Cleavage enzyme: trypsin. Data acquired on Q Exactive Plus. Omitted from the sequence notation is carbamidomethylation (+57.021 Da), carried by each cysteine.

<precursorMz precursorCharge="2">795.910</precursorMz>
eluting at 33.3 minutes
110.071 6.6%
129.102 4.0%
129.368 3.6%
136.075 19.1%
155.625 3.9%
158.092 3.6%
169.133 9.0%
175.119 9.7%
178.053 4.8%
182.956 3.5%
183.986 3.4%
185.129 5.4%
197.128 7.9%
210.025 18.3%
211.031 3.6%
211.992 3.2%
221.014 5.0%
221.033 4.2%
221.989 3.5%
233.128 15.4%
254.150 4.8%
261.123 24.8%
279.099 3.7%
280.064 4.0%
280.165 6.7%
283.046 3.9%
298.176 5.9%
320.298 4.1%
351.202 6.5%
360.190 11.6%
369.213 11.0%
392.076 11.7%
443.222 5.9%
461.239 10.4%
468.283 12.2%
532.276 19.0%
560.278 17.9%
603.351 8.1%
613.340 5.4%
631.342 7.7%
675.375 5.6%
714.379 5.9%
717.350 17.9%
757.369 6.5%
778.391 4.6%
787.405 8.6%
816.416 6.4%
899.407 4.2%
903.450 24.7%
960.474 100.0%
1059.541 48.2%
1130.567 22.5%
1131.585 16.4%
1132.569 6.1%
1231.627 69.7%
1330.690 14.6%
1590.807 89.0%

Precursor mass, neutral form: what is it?
It is 1589.805 Da, since (m/z − 1.00728) × 2 gives that value.

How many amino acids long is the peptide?
It contains 15 residues.

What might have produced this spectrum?
YPVTAVGSVAEDNLR (confident)

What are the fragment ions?
| m/z | ion |
|---|---|
| 136.075 | immonium Y |
| 158.092 | y1-NH3 |
| 169.133 | int(PV-CO) |
| 175.119 | y1 |
| 197.128 | int(PV) |
| 233.128 | a2 |
| 261.123 | b2 |
| 280.165 | int(PVT-H2O) |
| 298.176 | int(PVT) |
| 360.190 | b3 |
| 369.213 | int(PVTA) |
| 461.239 | b4 |
| 468.283 | int(PVTAV) |
| 532.276 | b5 |
| 603.351 | a6 |
| 631.342 | b6 |
| 714.379 | y14(2+) |
| 717.350 | y6 |
| 816.416 | y7 |
| 903.450 | y8 |
| 960.474 | y9 |
| 1059.541 | y10 |
| 1130.567 | y11 |
| 1231.627 | y12 |
| 1330.690 | y13 |
| 1590.807 | precursor |

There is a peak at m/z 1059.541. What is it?
That peak, m/z 1059.541, is y10: the last 10 residues (VGSVAEDNLR), charge 1+.

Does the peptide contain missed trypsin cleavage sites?
Count: 0.

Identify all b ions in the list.
b2, b3, b4, b5 and b6.